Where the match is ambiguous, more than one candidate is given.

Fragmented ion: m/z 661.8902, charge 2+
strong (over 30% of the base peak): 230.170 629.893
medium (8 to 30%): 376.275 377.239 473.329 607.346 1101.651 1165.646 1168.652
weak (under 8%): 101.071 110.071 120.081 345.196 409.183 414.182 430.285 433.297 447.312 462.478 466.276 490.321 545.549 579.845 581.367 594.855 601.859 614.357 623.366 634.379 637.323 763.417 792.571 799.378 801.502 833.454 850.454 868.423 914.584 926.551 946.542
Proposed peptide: (+229.16)-FLGSESPK(+229.16) [almost certain]
Mods: a TMT 6/10/11-plex tag on the N-terminus and a TMT 6/10/11-plex tag on K8; Monoisotopic mass: 1321.7647 Da; Share of listed intensity explained: 30%; Bonds covered: 6 of 7; Species: Felis catus; Neutral mass: 1321.766 Da
Marked peaks: 120.081 Imm-F; 230.170 cleaved tag; 376.275 y1; 377.239 b1; 473.329 y2; 490.321 b2; 634.379 b4; 763.417 b5; 833.454 y6; 850.454 b6; 946.542 y7

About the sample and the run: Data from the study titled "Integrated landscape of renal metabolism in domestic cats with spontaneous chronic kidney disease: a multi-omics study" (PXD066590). Material from Felis catus was analysed. Recorded for this sample: material: kidney medulla. The proteins had been digested by trypsin. Which instrument? Orbitrap Fusion Lumos.